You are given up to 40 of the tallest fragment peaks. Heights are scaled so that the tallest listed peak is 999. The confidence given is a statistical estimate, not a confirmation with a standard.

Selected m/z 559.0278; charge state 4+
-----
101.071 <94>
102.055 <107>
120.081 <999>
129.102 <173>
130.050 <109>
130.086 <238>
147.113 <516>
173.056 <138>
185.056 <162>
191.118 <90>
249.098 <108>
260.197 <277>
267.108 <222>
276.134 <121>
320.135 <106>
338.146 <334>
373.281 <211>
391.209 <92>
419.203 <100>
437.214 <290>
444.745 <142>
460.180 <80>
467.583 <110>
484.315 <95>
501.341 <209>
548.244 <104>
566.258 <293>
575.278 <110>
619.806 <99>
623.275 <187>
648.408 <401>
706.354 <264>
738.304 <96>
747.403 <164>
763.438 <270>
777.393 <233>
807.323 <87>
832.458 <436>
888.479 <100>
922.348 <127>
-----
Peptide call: RLYGSEAFATDFQDSAAAK[Carbamidomethyl]K 35%; or other 65%
Fragment annotation:
-----
101.071 <94> "Imm-Q"
102.055 <107> "Imm-E"
120.081 <999> "Imm-F"
129.102 <173> "y1-H2O"
130.050 <109> "?"
130.086 <238> "y1-NH3"
147.113 <516> "y1"
173.056 <138> "?"
185.056 <162> "?"
191.118 <90> "?"
249.098 <108> "?"
260.197 <277> "?"
267.108 <222> "?"
276.134 <121> "?"
320.135 <106> "?"
338.146 <334> "?"
373.281 <211> "?"
391.209 <92> "?"
419.203 <100> "?"
437.214 <290> "y12^3"
444.745 <142> "?"
460.180 <80> "?"
467.583 <110> "?"
484.315 <95> "?"
501.341 <209> "?"
548.244 <104> "?"
566.258 <293> "?"
575.278 <110> "?"
619.806 <99> "y11^2"
623.275 <187> "?"
648.408 <401> "?"
706.354 <264> "b6"
738.304 <96> "?"
747.403 <164> "y7"
763.438 <270> "?"
777.393 <233> "b7"
807.323 <87> "?"
832.458 <436> "?"
888.479 <100> "?"
922.348 <127> "?"
-----

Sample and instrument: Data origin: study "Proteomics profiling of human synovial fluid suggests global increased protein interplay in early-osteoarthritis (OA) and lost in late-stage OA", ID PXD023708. Sample origin: Homo sapiens. The sample: material: synovial fluid; clinical group: knee osteoarthritis. Digestion was done with trypsin. Fragmentation by HCD; spectra measured on Q Exactive HF-X.